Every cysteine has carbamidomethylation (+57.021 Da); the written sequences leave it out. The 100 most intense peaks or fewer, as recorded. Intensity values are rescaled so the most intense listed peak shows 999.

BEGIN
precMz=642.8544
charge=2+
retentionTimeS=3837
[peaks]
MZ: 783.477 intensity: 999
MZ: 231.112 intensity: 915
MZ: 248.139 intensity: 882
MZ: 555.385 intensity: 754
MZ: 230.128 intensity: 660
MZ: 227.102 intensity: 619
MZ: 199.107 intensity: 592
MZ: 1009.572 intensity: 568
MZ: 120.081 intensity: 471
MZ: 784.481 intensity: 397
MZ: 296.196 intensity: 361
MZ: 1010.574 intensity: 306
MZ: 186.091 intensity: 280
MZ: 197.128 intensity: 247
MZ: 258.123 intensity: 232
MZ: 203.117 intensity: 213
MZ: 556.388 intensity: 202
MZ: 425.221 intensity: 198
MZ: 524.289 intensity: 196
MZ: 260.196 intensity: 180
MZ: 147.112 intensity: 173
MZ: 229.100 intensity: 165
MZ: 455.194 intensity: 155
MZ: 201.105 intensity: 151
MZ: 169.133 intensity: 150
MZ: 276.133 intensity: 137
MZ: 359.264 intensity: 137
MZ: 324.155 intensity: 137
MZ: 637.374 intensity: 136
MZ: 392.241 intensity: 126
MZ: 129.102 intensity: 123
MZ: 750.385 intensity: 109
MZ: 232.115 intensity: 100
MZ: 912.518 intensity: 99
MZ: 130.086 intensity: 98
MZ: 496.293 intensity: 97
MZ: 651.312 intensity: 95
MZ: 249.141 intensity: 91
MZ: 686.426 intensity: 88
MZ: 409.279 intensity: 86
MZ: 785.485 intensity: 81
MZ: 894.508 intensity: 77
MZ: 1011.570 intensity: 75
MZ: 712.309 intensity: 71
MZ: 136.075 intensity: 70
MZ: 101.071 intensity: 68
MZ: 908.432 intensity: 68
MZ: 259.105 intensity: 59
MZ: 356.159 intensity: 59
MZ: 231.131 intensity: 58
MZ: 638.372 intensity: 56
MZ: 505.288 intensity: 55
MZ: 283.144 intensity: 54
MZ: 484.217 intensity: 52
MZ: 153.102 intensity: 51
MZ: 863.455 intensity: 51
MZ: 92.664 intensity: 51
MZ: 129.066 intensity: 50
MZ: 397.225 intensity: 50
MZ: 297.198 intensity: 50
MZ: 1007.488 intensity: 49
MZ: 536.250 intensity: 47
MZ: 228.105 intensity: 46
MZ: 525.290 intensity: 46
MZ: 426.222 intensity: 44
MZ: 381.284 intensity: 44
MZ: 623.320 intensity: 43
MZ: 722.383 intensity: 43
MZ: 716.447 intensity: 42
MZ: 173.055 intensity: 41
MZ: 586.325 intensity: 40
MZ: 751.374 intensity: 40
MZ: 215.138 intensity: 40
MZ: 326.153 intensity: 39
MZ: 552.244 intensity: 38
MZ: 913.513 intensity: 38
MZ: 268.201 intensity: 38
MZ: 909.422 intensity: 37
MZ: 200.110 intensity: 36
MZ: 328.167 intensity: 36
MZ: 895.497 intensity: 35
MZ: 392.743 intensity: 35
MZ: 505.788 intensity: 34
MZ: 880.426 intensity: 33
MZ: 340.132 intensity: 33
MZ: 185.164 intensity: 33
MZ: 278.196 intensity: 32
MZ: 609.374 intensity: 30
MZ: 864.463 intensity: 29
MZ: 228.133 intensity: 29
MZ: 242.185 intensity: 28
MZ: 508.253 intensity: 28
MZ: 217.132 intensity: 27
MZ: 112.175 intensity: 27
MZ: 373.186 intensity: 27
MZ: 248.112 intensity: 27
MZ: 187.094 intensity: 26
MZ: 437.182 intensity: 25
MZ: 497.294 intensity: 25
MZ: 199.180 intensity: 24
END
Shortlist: {"QFPEPMPVVLK": "firm"}
Modified residues: none | Elemental formula: C61H97N13O15S | Calculated mass: 1283.6948 Da | Mass error: -0.4 ppm | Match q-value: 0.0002 | Protein's organism: Homo sapiens | Measured neutral mass: 1283.694 Da | Order not shown by the fragments: Q1-F2, P7-V8
Fragment assignments: 147.112 y1 +K | 260.196 y2 +L | 359.264 y3 +V | 555.385 y5 +PV | 278.196 y5++ | 686.426 y6 +M | 783.477 y7 +P | 392.241 y7++ | 912.518 y8 +E | 1009.572 y9 +P | 505.288 y9++ | 276.133 b2 +QF | 373.186 b3 +P | 129.102 y1-H2O | 130.086 y1-NH3 | 242.185 y2-H2O | 894.508 y8-H2O | 895.497 y8-NH3 | 258.123 b2-H2O | 259.105 b2-NH3 | 356.159 b3-NH3 | 484.217 b4-H2O | 712.309 b6-H2O | 908.432 b8-H2O | 909.422 b8-NH3 | 101.071 a1 | 248.139 a2 | 169.133 internal PV-CO | 197.128 internal PV | 199.107 internal PE-CO | 201.105 internal PM-CO | 227.102 internal PE | 229.100 internal PM | 296.196 internal PVV | 324.155 internal PEP | 326.153 internal PMP | 328.167 internal MPV | 409.279 internal PVVL | 425.221 internal PMPV | 455.194 internal PEPM | 524.289 internal PMPVV | 552.244 internal PEPMP | 637.374 internal PMPVVL | 651.312 internal PEPMPV | 120.081 F immonium | 200.110 internal PE-CO isotope | 228.105 internal PE isotope | 249.141 a2 isotope | 297.198 internal PVV isotope | 392.743 y7++ isotope | 426.222 internal PMPV isotope | 505.788 y9++ isotope | 525.290 internal PMPVV isotope | 556.388 y5 isotope | 638.372 internal PMPVVL isotope | 784.481 y7 isotope | 785.485 y7 2nd isotope | 913.513 y8 isotope | 1010.574 y9 isotope | 1011.570 y9 2nd isotope

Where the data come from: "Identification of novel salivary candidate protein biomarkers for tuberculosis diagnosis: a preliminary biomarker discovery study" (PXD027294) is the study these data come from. Derived from Homo sapiens. Saliva from people presenting with symptoms suggestive of tuberculosis was profiled by label-free shotgun proteomics to find candidate diagnostic protein biomarkers. Eleven confirmed TB cases were age-matched with eleven patients with other respiratory diseases, and pooled TB and non-TB samples were also run. The sample: material: saliva. Protease: trypsin. Data were collected with HCD fragmentation on Q Exactive.